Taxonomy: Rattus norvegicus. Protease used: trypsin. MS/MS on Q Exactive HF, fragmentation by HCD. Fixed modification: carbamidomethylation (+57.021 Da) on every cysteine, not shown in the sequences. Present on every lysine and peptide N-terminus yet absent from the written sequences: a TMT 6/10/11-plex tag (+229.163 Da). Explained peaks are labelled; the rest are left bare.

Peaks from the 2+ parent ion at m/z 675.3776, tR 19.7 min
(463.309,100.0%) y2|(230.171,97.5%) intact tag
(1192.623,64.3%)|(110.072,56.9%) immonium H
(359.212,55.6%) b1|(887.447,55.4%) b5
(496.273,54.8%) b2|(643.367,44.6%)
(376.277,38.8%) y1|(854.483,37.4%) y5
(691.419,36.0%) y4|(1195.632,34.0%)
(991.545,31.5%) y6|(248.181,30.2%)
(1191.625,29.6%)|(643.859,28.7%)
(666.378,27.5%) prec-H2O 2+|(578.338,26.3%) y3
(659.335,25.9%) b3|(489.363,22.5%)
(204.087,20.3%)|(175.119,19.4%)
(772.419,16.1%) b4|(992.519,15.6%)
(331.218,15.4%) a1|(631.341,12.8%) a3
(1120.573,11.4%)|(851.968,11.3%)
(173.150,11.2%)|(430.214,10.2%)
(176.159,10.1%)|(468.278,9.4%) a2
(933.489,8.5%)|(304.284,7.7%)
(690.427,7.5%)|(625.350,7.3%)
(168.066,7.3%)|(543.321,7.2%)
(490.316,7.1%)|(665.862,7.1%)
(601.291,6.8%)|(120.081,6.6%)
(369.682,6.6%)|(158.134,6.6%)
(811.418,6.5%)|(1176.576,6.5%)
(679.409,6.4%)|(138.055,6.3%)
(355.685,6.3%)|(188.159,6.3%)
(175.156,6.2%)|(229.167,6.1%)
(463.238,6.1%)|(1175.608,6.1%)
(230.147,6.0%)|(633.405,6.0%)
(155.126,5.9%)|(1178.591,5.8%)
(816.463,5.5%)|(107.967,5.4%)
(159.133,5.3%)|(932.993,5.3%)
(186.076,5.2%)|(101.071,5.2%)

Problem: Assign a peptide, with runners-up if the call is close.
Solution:
1) EHYLDSK (99%)

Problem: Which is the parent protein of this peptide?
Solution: Conserved oligomeric Golgi complex subunit 3 (Cog3, A0ABK0LEZ8), residues 746 to 752; it is shared, with other genes numbering 1.

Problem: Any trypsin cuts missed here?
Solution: No missed cleavages.